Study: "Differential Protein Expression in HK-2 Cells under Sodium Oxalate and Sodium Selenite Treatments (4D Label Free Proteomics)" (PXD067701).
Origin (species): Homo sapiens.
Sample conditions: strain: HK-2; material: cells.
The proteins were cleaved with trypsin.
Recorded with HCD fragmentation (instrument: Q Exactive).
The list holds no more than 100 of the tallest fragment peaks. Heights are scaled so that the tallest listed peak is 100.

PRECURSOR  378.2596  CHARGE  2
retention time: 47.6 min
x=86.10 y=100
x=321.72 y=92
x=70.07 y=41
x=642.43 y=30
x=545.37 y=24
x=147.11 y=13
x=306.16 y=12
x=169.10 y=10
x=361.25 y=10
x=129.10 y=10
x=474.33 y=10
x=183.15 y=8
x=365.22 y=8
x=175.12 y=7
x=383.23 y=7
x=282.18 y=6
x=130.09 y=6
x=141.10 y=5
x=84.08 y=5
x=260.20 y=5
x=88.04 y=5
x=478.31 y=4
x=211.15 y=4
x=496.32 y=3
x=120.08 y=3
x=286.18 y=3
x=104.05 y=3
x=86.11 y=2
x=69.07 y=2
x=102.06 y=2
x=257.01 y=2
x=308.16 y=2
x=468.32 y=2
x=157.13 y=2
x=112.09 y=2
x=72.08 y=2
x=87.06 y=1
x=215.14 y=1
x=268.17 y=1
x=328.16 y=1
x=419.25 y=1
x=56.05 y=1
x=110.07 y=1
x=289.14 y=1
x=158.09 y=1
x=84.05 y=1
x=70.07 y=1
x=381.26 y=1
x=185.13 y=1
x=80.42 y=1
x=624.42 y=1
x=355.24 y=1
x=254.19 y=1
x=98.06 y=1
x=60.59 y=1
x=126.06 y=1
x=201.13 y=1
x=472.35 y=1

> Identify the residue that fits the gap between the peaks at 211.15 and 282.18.
The residue mass of alanine (A) is 71.04, which matches the gap of 71.03.

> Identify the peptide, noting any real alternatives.
LPAITLK
Conf.: 0.99
Alternatives: none close

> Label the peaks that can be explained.
immonium P = 70.07 | immonium K-NH3 = 84.08 | immonium L/I = 86.10 | y1-H2O = 129.10 | y1-NH3 = 130.09 | int. PA-CO = 141.10 | y1 = 147.11 | int. AI-CO = 157.13 | int. PA = 169.10 | a2 = 183.15 | int. AI = 185.13 | b2 = 211.15 | int. IT = 215.14 | a3 = 254.19 | y2 = 260.20 | int. AIT-H2O = 268.17 | b3 = 282.18 | int. AIT = 286.18 | y6++ = 321.72 | y3 = 361.25 | int. PAIT = 383.23 | a5 = 468.32 | y4 = 474.33 | b5-H2O = 478.31 | b5 = 496.32 | y5 = 545.37 | y6-H2O = 624.42 | y6 = 642.43

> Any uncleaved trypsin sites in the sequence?
Zero.

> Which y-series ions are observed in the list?
y1, y2, y3, y4, y5 and y6.

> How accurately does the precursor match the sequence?
The mass error is +12.4 ppm, as the calculated m/z is 378.2549.

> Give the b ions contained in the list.
b2, b3 and b5.